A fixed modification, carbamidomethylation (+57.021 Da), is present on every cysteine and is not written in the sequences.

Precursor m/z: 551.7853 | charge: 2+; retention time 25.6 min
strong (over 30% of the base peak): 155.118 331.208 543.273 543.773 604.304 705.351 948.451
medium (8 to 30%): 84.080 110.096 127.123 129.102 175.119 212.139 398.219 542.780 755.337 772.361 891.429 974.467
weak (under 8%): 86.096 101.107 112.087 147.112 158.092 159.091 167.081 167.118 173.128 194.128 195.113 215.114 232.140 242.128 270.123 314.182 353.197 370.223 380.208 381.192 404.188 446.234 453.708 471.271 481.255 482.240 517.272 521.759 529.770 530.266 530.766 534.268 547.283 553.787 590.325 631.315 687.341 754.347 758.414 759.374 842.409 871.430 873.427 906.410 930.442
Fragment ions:
84.080 → imm. K-NH3
101.107 → imm. K
112.087 → imm. R-NH3
127.123 → a1
155.118 → b1
158.092 → y1-NH3
159.091 → imm. W
175.119 → y1
194.128 → b2-H2O
195.113 → b2-NH3
212.139 → b2
215.114 → y2-NH3
232.140 → y2
314.182 → y3-NH3
331.208 → y3
370.223 → a3
380.208 → b3-H2O
381.192 → b3-NH3
398.219 → b3
446.234 → y4
481.255 → b4-H2O
482.240 → b4-NH3
542.780 → precursor-H2O^2
543.273 → precursor-NH3^2
543.773 → precursor-NH3^2 isotope
547.283 → y5
604.304 → y6
687.341 → y7-H2O
705.351 → y7
754.347 → b7-H2O
755.337 → b7-NH3
772.361 → b7
871.430 → b8
873.427 → y8-H2O
891.429 → y8
930.442 → y9-H2O
948.451 → y9
Proposed sequence: (+26)-KGWTGTDVGR
Probability correct: 0.90
Other candidates: none found
Calculated monoisotopic mass: 1101.5567 Da; Share of listed intensity explained: 83%; Bonds covered: 9 of 9; Observed mass: 1101.556 Da; Residues the ladder does not order: none

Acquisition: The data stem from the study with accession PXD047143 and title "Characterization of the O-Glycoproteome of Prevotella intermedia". organism=Prevotella intermedia ATCC 25611 = DSM 20706. Experimental condition: strain: ATCC 25611. Enzyme: trypsin. Data acquired on Orbitrap Fusion Lumos.